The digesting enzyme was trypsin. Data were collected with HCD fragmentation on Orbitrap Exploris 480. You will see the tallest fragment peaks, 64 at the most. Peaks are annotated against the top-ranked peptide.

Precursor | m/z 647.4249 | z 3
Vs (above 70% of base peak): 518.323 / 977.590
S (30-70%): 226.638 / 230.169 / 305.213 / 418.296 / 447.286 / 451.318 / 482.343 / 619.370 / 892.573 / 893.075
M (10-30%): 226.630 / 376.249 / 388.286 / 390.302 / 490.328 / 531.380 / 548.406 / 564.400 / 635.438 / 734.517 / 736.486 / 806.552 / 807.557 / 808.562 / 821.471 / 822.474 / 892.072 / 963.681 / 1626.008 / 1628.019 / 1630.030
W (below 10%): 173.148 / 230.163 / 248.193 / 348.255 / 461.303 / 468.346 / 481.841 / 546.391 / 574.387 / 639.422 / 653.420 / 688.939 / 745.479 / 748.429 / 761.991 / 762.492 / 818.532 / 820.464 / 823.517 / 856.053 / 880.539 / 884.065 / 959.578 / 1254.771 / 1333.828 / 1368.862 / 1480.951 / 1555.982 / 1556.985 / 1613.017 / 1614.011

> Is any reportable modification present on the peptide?
Yep: a TMTpro tag on the N-terminus, a TMTpro tag on K3 and a TMTpro tag on K10.

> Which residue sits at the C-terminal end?
Lysine (K)

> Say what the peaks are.
305.21  intact tag
390.30  a1
418.30  b1
451.32  y1
482.34  b3²⁺
531.38  b2
546.39  y2-H2O
564.40  y2
635.44  y3
653.42  b7²⁺
688.94  b8²⁺
736.49  y4
745.48  b9²⁺
761.99  y9²⁺
762.49  y9²⁺ iso1
823.52  y5
880.54  y6
959.58  y7-H2O
963.68  b3
977.59  y7

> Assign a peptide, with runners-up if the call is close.
[+304.2071]-ILK[+304.2071]PGSTALK[+304.2071]
Estimated probability: 0.99

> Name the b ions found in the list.
b1, b2, b3, b7, b8 and b9.